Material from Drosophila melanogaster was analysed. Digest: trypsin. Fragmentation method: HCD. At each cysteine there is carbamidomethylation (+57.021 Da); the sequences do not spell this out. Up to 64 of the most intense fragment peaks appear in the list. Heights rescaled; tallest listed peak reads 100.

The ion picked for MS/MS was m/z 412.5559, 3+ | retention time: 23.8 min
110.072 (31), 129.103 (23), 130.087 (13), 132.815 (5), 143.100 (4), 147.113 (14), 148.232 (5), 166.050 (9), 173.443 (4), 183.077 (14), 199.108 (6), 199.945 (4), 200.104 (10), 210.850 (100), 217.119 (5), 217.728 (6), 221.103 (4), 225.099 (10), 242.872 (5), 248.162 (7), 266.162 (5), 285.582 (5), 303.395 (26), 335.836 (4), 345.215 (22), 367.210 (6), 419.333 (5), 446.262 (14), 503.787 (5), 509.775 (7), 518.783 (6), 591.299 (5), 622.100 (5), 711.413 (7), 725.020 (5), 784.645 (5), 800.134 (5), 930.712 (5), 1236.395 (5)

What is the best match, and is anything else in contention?
- AQHSTHKTPTK | very high, 99%

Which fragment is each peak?
* 147.11 = y1 +K
* 248.16 = y2 +T
* 345.22 = y3 +P
* 446.26 = y4 +T
* 711.41 = y6 +HK
* 518.78 = y9^2+ +HST
* 200.10 = b2 +AQ
* 129.10 = y1-H2O
* 130.09 = y1-NH3
* 509.78 = y9-H2O^2+
* 183.08 = b2-NH3
* 367.21 = int(THK)
* 110.07 = immonium H

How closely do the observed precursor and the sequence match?
Expected m/z 412.5546; deviation +3.3 ppm.

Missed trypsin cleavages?
Number missed: 1, directly after K7.